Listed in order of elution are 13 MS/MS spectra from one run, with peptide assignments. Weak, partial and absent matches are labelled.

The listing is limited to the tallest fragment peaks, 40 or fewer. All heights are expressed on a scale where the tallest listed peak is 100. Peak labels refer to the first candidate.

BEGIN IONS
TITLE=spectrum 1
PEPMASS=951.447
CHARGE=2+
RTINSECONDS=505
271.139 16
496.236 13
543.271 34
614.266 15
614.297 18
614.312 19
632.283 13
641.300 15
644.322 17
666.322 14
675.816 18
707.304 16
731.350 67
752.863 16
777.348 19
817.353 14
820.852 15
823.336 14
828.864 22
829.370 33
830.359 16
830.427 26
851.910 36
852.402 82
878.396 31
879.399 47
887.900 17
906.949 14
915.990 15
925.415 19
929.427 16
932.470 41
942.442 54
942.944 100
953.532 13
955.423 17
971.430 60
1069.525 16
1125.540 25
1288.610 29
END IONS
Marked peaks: 543.271 y4+; 644.322 y5+; 731.350 y6+; 830.427 y7+; 1125.540 y10+; 1288.610 y11+; 851.910 y15++; 271.139 b3+; 614.297 b6+; 777.348 b7+; 971.430 b9+; 828.864 b15++; 878.396 b16++; 817.353 b8-NH3+; 942.442 p-H2O++; 942.944 p-NH3++; 829.370 b15++ M+1
ID: AQAQNTYGHTVSTC(cam)HVK [very strong]
Matched intensity: 55%
Bonds covered: 11 of 16

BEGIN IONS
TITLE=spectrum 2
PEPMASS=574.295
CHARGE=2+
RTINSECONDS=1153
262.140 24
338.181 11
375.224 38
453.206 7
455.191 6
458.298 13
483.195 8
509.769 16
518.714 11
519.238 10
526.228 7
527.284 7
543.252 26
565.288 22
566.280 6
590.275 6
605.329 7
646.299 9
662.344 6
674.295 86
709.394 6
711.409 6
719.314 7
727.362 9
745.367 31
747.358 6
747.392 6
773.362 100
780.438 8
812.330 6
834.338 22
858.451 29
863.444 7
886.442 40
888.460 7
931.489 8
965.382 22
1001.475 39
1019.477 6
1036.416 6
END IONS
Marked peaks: 262.140 y2+; 375.224 y3+; 605.329 y5+; 747.392 y7+; 509.769 y9++; 543.252 b5+; 674.295 b6+; 773.362 b7+; 886.442 b8+; 1001.475 b9+; 455.191 b4-NH3+; 526.228 b5-NH3+; 646.299 a6+; 745.367 a7+; 858.451 a8+; 565.288 p-H2O++
ID: ERDAAMVLDK [very strong]
Matched intensity: 70%
Bonds covered: 7 of 9

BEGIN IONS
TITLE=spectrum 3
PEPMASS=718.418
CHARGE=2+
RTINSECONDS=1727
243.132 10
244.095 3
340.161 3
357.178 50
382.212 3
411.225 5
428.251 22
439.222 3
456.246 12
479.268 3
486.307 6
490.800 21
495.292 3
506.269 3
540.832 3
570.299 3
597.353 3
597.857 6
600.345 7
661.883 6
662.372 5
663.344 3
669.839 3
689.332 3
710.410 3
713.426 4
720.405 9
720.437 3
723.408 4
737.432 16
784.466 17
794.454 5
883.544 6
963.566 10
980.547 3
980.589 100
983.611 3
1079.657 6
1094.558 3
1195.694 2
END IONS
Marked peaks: 486.307 y4+; 600.345 y5+; 713.426 y6+; 784.466 y7+; 883.544 y8+; 980.589 y9+; 490.800 y9++; 1079.657 y10+; 597.353 y11++; 661.883 y12++; 243.132 b2+; 357.178 b3+; 456.246 b4+; 723.408 b7+; 963.566 y9-NH3+; 439.222 b4-NH3+; 428.251 a4+; 244.095 internal EN; 495.292 internal PVALN
ID: IENVPVALNNKPK [very strong]
Matched intensity: 76%
Bonds covered: 9 of 12

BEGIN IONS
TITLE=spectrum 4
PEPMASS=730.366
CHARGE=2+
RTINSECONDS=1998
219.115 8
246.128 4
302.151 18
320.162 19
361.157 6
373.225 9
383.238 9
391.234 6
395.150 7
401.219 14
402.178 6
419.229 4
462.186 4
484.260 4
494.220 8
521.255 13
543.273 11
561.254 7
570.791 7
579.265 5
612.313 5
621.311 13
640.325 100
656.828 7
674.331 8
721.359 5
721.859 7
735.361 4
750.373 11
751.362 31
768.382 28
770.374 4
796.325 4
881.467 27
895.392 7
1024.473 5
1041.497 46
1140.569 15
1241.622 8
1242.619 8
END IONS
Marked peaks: 383.238 y3+; 543.273 y4+; 640.325 y5+; 768.382 y6+; 881.467 y7+; 1041.497 y8+; 521.255 y8++; 1140.569 y9+; 570.791 y9++; 1241.622 y10+; 621.311 y10++; 656.828 y11++; 219.115 b2+; 320.162 b3+; 419.229 b4+; 579.265 b5+; 751.362 y6-NH3+; 1024.473 y8-NH3+; 612.313 y10-H2O++; 302.151 b3-H2O+; 401.219 b4-H2O+; 561.254 b5-H2O+; 674.331 b6-H2O+; 391.234 a4+; 721.359 p-H2O++; 721.859 p-NH3++; 361.157 internal TVC(cam); 395.150 internal PC(cam)H; 494.220 internal PC(cam)HV; 1242.619 y10+ M+1
ID: FATVC(cam)IQPC(cam)HVK [very strong]
Matched intensity: 89%
Bonds covered: 9 of 11

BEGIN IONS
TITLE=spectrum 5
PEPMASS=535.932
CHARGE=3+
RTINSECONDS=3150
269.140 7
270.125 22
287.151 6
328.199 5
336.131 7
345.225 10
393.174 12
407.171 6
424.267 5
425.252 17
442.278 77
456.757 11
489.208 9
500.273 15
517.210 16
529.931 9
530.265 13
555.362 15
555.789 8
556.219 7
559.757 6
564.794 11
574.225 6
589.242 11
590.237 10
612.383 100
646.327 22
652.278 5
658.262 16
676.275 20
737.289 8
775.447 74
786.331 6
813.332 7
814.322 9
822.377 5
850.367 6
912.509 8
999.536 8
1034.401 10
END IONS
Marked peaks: 345.225 y3+; 442.278 y4+; 555.362 y5+; 612.383 y6+; 775.447 y7+; 912.509 y8+; 456.757 y8++; 999.536 y9+; 500.273 y9++; 564.794 y10++; 646.327 y11++; 328.199 y3-NH3+; 424.267 y4-H2O+; 425.252 y4-NH3+; 555.789 y10-H2O++; 589.242 b4-H2O+; 676.275 b5-H2O+; 813.332 b6-H2O+; 814.322 b6-NH3+; 407.171 b6-H2O++; 1034.401 b8-NH3+; 517.210 b8-H2O++; 287.151 a2+; 529.931 p-H2O+++; 530.265 p-H2O+++ M+1
ID: QWYESHYGLPLGR [very strong]
Matched intensity: 79%
Bonds covered: 9 of 12

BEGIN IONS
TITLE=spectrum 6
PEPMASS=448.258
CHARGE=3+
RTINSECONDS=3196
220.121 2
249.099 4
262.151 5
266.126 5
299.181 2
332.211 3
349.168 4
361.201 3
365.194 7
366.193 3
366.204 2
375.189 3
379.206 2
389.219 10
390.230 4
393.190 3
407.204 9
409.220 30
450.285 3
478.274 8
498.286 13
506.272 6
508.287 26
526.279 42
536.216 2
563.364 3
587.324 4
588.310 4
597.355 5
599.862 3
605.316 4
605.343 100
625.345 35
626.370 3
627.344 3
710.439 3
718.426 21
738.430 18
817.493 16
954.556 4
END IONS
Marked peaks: 262.151 y2+; 409.220 y3+; 508.287 y4+; 605.343 y5+; 718.426 y6+; 817.493 y7+; 954.556 y8+; 389.219 b3+; 526.279 b4+; 625.345 b5+; 738.430 b6+; 588.310 y5-NH3+; 361.201 b6-NH3++; 498.286 a4+; 597.355 a5+; 710.439 a6+; 266.126 internal QH; 365.194 internal QHV; 379.206 internal IQH; 478.274 internal IQHV
ID: FIQHVIPVFSR [very strong]
Matched intensity: 83%
Bonds covered: 7 of 10

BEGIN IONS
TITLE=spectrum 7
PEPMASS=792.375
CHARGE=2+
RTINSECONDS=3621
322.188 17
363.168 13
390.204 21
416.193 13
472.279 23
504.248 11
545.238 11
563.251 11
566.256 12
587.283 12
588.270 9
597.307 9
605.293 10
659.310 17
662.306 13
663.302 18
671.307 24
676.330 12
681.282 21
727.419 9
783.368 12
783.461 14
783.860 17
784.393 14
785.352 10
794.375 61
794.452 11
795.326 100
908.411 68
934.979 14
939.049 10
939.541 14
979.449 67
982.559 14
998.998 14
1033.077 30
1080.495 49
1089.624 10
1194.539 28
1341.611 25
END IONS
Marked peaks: 322.188 y2+; 566.256 y4+; 681.282 y5+; 795.326 y6+; 908.411 y7+; 979.449 y8+; 1080.495 y9+; 1194.539 y10+; 1341.611 y11+; 671.307 y11++; 390.204 b3+; 504.248 b4+; 605.293 b5+; 676.330 b6+; 662.306 y11-H2O++; 587.283 b5-H2O+; 588.270 b5-NH3+; 659.310 b6-NH3+; 783.368 p-H2O++; 783.860 p-NH3++; 363.168 internal FNT
ID: IEFNTAINDEDFR [very strong]
Matched intensity: 64%
Bonds covered: 9 of 12

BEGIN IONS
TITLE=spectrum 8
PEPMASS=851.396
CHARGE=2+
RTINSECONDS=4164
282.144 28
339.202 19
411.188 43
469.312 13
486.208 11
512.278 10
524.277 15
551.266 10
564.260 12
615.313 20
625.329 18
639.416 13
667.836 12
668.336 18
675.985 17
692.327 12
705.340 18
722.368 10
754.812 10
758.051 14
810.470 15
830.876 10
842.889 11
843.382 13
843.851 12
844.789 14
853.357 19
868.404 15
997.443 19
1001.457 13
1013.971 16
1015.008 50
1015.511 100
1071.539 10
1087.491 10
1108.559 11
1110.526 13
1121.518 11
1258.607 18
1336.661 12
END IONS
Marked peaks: 524.277 y4+; 625.329 y5+; 868.404 y7+; 997.443 y8+; 1110.526 y9+; 705.340 b6+; 842.889 p-NH3++
ID: SDLEFLEENTEFTK [strong]
Matched intensity: 15%
Bonds covered: 5 of 13

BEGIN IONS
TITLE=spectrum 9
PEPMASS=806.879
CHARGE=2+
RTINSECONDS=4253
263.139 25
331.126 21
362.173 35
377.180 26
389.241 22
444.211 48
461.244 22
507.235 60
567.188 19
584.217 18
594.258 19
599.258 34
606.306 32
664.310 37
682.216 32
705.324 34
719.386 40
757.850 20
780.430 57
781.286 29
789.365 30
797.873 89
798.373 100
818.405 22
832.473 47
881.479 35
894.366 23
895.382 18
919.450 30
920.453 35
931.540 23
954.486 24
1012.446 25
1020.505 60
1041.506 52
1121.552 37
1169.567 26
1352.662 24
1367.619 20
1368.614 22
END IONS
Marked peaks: 389.241 y3+; 780.430 y6+; 881.479 y7+; 1041.506 y8+; 1169.567 y9+; 331.126 b3+; 444.211 b4+; 798.373 p-NH3++
ID: DTNLQC(cam)TPFFLEK [strong]
Matched intensity: 26%
Bonds covered: 6 of 12

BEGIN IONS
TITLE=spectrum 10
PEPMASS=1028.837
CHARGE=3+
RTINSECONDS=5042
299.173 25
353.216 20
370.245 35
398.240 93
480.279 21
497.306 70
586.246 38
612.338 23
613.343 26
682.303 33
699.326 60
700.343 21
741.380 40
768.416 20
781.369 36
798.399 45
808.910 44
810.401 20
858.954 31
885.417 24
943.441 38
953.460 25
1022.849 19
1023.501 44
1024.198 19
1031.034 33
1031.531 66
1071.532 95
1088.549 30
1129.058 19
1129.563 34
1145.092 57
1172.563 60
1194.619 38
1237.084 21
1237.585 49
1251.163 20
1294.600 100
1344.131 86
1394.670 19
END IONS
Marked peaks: 1129.563 y10+; 808.910 y14++; 1071.532 y19++; 1129.058 y20++; 1172.563 y21++; 1237.084 y22++; 1294.600 y23++; 1344.131 y24++; 299.173 b3+; 398.240 b4+; 497.306 b5+; 612.338 b6+; 741.380 b7+; 943.441 b9+; 480.279 b5-NH3+; 810.401 b8-H2O+; 370.245 a4+; 1022.849 p-H2O+++; 1237.585 y22++ M+1
ID: LNAVVDESDPDVDVPNIYHAFQTAEGIR [moderate] / LNAVVDESDPDVDVPNIYHAFQTAEGLR [very weak]
Leucine and isoleucine cannot be told apart here.

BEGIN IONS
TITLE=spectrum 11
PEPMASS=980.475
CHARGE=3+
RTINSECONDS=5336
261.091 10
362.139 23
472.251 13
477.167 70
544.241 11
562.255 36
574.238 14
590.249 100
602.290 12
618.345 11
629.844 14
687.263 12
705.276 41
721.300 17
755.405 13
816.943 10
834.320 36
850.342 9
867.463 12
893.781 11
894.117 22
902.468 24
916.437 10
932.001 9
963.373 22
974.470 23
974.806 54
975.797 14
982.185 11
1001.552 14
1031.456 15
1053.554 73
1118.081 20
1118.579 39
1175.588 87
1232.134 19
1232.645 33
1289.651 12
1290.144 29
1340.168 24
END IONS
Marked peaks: 1053.554 y18++; 1118.081 y19++; 1175.588 y20++; 1232.134 y21++; 1289.651 y22++; 1340.168 y23++; 261.091 b2+; 362.139 b3+; 477.167 b4+; 590.249 b5+; 705.276 b6+; 834.320 b7+; 687.263 b6-H2O+; 963.373 b8-H2O+; 562.255 a5+; 974.470 p-H2O+++; 974.806 p-NH3+++; 602.290 internal PQTFQ; 1118.579 y19++ M+1; 1232.645 y21++ M+1; 1290.144 y22++ M+1
ID: METDIDEFPQTFQVGSIVFHTEKLK [strong]
Matched intensity: 75%
Bonds covered: 6 of 24

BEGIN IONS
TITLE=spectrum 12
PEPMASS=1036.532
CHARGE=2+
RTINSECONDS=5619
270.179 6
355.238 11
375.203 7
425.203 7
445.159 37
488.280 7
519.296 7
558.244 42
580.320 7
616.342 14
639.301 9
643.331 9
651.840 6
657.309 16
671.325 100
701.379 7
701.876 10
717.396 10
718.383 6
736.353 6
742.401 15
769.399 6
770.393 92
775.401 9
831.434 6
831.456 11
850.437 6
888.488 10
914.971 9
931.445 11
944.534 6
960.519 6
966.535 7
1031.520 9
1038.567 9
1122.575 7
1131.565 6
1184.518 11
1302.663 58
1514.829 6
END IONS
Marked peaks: 831.456 y7+; 944.534 y8+; 1302.663 y11+; 651.840 y11++; 701.379 y12++; 1514.829 y13+; 445.159 b4+; 558.244 b5+; 671.325 b6+; 770.393 b7+; 643.331 y11-NH3++; 742.401 a7+; 701.876 y12++ M+1
ID: DEEALLVPTC(cam)LGWSNVLR [strong]
Matched intensity: 64%
Bonds covered: 6 of 17

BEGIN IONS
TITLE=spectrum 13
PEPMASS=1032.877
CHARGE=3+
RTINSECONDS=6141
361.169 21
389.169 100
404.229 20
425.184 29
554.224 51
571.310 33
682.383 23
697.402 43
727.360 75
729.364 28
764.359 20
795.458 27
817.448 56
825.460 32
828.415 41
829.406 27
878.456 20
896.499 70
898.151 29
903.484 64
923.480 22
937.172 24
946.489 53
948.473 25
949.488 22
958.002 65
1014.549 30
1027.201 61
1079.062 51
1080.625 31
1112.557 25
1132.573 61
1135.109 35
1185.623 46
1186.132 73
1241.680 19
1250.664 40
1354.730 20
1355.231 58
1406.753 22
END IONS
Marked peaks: 697.402 y6+; 825.460 y7+; 896.499 y8+; 1080.625 y10+; 1135.109 y20++; 1185.623 y21++; 1354.730 y24++; 937.172 y25+++; 389.169 b4+; 727.360 b7+; 828.415 b8+; 404.229 y7-H2O++; 923.480 b9-H2O+; 1027.201 p-NH3+++; 682.383 internal PLQTLE; 1186.132 y21++ M+1; 1355.231 y24++ M+1
ID: ASETPLQTLEIFVC(cam)ENIAALAQTAHQLK [strong]
Matched intensity: 49%
Bonds covered: 8 of 27

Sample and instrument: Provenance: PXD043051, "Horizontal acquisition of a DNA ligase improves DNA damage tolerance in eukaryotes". Taxonomy: Adineta vaga. Experimental condition: material: whole animal soluble protein extract. Enzyme used for proteolysis: trypsin. Analysis was carried out on timsTOF Pro.